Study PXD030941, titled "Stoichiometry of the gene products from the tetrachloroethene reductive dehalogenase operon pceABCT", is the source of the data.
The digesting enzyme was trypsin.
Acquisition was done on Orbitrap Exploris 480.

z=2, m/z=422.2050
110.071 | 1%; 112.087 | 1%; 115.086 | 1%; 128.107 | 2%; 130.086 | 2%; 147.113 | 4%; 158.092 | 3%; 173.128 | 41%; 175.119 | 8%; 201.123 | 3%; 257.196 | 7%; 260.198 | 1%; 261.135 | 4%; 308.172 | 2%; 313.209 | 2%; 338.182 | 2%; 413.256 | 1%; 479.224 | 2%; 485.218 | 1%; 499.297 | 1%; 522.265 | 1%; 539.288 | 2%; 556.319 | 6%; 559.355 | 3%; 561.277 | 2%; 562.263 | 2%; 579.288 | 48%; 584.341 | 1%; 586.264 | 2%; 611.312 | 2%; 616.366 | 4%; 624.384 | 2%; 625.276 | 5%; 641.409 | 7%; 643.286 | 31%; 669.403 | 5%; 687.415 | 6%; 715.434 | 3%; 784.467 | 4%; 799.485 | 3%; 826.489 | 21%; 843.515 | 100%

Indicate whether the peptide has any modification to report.
Yes, the peptide bears oxidation on M5.

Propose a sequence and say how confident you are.
SIGTM(+15.99)YR, 0.99

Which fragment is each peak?
immonium R-NH3 112.087 | y(1)-NH3 158.092 | a(2) 173.128 | y(1) 175.119 | b(2) 201.123 | y(2) 338.182 | y(3) 485.218 | y(4)-CH4SO 522.265 | y(5)-CH4SO 579.288 | y(4) 586.264 | y(5)-H2O 625.276 | y(5) 643.286